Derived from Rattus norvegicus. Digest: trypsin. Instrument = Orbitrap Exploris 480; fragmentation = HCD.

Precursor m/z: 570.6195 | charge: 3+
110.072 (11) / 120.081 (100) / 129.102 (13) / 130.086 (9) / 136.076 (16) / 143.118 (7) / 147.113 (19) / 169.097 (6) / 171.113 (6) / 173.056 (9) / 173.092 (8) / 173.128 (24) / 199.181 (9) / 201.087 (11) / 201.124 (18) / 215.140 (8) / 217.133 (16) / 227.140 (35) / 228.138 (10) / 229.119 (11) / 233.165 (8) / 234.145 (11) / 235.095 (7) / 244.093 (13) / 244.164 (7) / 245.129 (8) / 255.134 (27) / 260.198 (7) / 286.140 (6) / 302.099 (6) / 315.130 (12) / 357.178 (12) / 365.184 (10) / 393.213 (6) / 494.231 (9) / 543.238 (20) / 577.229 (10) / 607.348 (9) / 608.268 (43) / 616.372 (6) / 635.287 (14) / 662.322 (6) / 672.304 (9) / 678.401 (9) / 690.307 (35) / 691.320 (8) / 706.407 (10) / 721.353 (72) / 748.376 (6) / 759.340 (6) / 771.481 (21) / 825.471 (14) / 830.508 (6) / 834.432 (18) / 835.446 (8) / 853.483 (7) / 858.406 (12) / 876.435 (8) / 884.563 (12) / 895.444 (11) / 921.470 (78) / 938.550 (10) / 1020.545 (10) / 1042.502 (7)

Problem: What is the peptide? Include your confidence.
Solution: LDGEQFVSLLNEMSK
Estimated confidence: almost certain, 99%

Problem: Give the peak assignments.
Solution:
120.08 → Imm-F
921.47 → y8
721.35 → y6
608.27 → y5
690.31 → b6
543.24 → b5
147.11 → y1
834.43 → y7
201.12 → a2
129.10 → y1-H2O
244.09 → int. NE
315.13 → int. GEQ
858.41 → b8-H2O
357.18 → int. LNE
234.15 → y2
229.12 → b2
365.18 → y3
1020.55 → y9
494.23 → y4
173.06 → int. DG
672.30 → b6-H2O
130.09 → y1-NH3
302.10 → int. DGE
286.14 → b3

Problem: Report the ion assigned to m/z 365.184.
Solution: It is y3 at m/z 365.184: the last 3 residues (MSK), charge 1+.